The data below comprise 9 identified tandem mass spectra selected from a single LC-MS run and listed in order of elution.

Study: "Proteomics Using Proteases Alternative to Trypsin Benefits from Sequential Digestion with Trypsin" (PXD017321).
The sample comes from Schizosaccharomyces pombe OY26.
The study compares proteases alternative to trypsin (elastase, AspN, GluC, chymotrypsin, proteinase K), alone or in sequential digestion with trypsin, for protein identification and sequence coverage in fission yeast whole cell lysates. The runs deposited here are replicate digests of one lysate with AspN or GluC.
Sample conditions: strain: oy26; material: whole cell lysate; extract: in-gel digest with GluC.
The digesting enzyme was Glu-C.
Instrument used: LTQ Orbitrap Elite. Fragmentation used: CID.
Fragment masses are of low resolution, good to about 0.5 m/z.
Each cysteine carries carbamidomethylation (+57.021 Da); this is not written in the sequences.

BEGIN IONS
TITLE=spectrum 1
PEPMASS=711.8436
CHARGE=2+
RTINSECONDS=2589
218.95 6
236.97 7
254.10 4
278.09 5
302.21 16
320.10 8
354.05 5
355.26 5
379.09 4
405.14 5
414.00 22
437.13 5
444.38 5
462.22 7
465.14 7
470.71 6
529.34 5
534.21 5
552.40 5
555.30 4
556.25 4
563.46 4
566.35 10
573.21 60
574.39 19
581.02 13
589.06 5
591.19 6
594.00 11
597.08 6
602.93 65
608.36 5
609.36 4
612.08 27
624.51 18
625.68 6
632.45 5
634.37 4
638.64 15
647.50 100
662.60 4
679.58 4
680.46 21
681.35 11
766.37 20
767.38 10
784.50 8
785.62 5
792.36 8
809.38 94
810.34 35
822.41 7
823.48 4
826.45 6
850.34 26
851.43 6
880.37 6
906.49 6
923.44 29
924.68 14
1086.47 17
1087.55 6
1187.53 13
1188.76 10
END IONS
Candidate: SMTYNPRPTRAE - confident, 99%
Labelled peaks: 573.21: y5; 826.45: y7; 414.00: y7^2; 470.71: y8^2; 552.40: y9^2; 320.10: b3; 597.08: b5; 850.34: b7; 555.30: y5-H2O; 809.38: y7-NH3; 923.44: y8-NH3; 1086.47: y9-NH3; 302.21: b3-H2O; 465.14: b4-H2O; 822.41: a7; 594.00: y10-H2O^2 or b10-H2O^2; 602.93: y10^2 or b10^2; 1187.53: b10-NH3 or y10-NH3; 574.39: y5+i; 810.34: y7-NH3+i; 851.43: b7+i; 1087.55: y9-NH3+i

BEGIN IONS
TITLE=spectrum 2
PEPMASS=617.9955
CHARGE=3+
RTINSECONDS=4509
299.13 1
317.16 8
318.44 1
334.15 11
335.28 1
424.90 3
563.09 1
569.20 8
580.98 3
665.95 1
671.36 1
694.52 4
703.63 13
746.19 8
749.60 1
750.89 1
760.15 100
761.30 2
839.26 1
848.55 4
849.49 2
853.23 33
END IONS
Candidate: TGIHRAIVPSGASTGIWE - probable, 90%
Labelled peaks: 334.15: y2; 848.55: b8; 424.90: b8^2; 580.98: b12^2; 703.63: b15^2; 760.15: b16^2; 853.23: b17^2; 569.20: b17^3; 694.52: b15-H2O^2; 849.49: b8+i

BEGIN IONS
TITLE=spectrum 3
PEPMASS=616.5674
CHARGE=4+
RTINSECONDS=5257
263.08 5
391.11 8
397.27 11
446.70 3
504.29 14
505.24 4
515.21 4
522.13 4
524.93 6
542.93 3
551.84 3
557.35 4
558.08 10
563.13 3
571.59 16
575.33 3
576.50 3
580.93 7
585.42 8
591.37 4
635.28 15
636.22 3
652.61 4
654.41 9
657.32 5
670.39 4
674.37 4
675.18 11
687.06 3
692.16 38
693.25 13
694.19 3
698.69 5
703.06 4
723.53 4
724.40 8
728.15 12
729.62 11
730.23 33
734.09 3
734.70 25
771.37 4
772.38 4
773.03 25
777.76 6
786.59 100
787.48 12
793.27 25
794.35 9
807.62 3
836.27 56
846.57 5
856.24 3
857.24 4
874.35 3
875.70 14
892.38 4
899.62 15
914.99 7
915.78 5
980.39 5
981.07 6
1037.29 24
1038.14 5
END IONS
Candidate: AKKIMDQGGLVSDDIVTGMIKDE - confident, 99%
Labelled peaks: 263.08: y2; 391.11: y3; 504.29: y4; 635.28: y5; 692.16: y6; 793.27: y7; 397.27: y7^2; 892.38: y8; 446.70: y8^2; 571.59: b11^2; 730.23: b14^2; 786.59: b15^2; 836.27: b16^2; 914.99: b18^2; 980.39: b19^2; 1037.29: b20^2; 734.70: b21^3; 773.03: b22^3; 675.18: y6-NH3; 874.35: y8-H2O; 505.24: y4+i; 636.22: y5+i; 693.25: y6+i; 794.35: y7+i

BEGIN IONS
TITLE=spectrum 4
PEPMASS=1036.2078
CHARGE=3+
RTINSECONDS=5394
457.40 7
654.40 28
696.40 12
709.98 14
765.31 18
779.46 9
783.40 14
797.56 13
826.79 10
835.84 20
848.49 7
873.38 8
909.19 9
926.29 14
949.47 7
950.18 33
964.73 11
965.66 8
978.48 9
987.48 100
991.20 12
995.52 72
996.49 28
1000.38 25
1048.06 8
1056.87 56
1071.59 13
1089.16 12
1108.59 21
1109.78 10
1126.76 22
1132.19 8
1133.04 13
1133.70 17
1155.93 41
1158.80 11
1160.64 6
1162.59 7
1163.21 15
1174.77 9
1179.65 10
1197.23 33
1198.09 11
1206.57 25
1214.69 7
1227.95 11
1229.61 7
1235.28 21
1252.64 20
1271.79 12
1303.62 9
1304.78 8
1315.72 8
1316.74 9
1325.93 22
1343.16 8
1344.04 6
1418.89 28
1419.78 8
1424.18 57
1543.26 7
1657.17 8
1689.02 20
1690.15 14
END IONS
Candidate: TAAAAAPAATPAPAPAQTSAPAAALPDEPPKALE - probable, 90%
Labelled peaks: 654.40: y6; 783.40: y7; 995.52: y9; 1108.59: y10; 1179.65: y11; 1418.89: y14; 709.98: y14^2; 987.48: y20^2; 1071.59: y22^2; 1155.93: y24^2; 1206.57: y25^2; 1325.93: y28^2; 457.40: b6; 696.40: b9; 797.56: b10; 1133.70: b14; 1689.02: b20; 964.73: b23^2; 1000.38: b24^2; 1056.87: b25^2; 1424.18: b32^2; 1303.62: y13-H2O; 1197.23: y25-H2O^2; 1316.74: y28-H2O^2; 779.46: b10-H2O; 991.20: b24-H2O^2; 978.48: y9-NH3 or y20-H2O^2; 996.49: y9+i; 1109.78: y10+i; 1419.78: y14+i; 1690.15: b20+i

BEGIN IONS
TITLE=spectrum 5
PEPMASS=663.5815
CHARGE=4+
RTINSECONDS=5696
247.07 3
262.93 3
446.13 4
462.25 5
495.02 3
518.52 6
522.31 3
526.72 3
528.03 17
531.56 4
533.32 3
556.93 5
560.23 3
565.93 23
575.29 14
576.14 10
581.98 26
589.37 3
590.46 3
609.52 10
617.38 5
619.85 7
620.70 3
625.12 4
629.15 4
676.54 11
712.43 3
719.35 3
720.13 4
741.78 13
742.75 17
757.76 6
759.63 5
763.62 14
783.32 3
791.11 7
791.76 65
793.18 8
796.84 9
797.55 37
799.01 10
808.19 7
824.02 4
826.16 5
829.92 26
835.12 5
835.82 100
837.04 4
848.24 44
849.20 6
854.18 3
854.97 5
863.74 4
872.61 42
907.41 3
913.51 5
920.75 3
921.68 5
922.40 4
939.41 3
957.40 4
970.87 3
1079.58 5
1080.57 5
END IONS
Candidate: HLNRKYNVNVPFVLMNSFNTDE - confident, 99%
Labelled peaks: 625.12: y5; 957.40: y8; 741.78: b12^2; 791.76: b13^2; 528.03: b13^3; 848.24: b14^2; 565.93: b14^3; 913.51: b15^2; 609.52: b15^3; 676.54: b17^3; 763.62: b19^3; 797.55: b20^3; 835.82: b21^3; 939.41: y8-H2O

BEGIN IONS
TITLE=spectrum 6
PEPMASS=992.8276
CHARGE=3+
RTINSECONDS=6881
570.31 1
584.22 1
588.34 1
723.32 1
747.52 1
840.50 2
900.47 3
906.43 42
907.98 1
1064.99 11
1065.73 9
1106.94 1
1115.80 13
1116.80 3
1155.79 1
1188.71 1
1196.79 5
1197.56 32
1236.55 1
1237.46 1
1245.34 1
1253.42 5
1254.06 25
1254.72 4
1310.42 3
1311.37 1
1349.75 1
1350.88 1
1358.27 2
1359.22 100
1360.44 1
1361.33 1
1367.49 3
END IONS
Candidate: M(ox)IPIIYTPTEGDAIKQFSDIYRYPE - probable, 90%
Labelled peaks: 1064.99: y18^2; 1115.80: y19^2; 1197.56: y20^2; 1254.06: y21^2; 1310.42: y22^2; 906.43: y23^3

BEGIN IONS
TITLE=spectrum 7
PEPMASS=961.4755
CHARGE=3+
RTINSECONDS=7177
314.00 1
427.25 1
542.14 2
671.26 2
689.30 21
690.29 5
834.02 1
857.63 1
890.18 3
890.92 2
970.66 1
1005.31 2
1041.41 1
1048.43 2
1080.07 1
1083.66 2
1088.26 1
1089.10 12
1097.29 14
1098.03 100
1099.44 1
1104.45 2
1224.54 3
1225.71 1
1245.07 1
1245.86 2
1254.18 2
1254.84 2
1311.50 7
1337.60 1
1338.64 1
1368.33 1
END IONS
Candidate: FFDQCKDGLILSKLINDSVPDTIDE - probable, 90%
Labelled peaks: 689.30: y6; 1224.54: b10; 890.18: b15^2; 1098.03: b19^2; 1254.18: b22^2; 671.26: y6-H2O; 690.29: y6+i; 1225.71: b10+i

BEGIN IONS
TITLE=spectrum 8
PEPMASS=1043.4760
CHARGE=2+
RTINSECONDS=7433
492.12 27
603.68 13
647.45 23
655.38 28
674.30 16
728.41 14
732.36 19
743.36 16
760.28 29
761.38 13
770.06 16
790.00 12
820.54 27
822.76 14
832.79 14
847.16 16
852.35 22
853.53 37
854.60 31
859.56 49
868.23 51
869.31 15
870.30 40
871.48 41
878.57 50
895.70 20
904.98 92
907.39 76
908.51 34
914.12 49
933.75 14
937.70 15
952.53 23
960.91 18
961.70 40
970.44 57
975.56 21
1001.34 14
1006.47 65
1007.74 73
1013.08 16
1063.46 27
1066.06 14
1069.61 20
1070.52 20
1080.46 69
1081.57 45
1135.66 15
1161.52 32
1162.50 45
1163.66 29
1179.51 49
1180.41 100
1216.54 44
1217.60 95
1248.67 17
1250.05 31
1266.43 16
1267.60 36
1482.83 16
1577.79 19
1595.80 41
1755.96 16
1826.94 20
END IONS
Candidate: YGFDGDNTPIVSGSALCALE - probable, 90%
Labelled peaks: 492.12: y4; 820.54: y8; 907.39: y9; 1006.47: y10; 1216.54: y12; 655.38: b6; 870.30: b8; 1080.46: b10; 1179.51: b11; 1266.43: b12; 852.35: b8-H2O; 1063.46: b10-NH3; 1161.52: b11-H2O; 1162.50: b11-NH3; 1577.79: b16-NH3; 908.51: y9+i; 1081.57: b10+i; 1163.66: b11-NH3+i

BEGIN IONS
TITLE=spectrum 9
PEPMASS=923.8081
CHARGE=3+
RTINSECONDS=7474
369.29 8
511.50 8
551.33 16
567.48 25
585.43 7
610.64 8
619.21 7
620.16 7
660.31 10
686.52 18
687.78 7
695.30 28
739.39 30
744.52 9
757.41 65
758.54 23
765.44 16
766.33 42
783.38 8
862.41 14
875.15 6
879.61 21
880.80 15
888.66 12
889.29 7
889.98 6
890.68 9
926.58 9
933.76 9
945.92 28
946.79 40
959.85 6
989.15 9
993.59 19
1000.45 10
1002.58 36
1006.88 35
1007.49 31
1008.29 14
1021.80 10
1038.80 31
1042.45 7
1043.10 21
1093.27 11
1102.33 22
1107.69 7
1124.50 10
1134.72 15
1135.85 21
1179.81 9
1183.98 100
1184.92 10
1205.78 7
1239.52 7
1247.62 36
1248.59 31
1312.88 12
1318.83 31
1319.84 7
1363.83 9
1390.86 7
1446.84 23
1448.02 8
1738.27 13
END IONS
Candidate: FVASPALAPPEVQVDQQLLAQYQQE - probable, 90%
Labelled peaks: 695.30: y5; 766.33: y6; 1248.59: y10; 686.52: b7; 757.41: b8; 889.29: b17^2; 945.92: b18^2; 1002.58: b19^2; 1102.33: b21^2; 1183.98: b22^2; 1247.62: b23^2; 862.41: y7-NH3; 739.39: b8-H2O; 993.59: b19-H2O^2; 1093.27: b21-H2O^2; 758.54: b8+i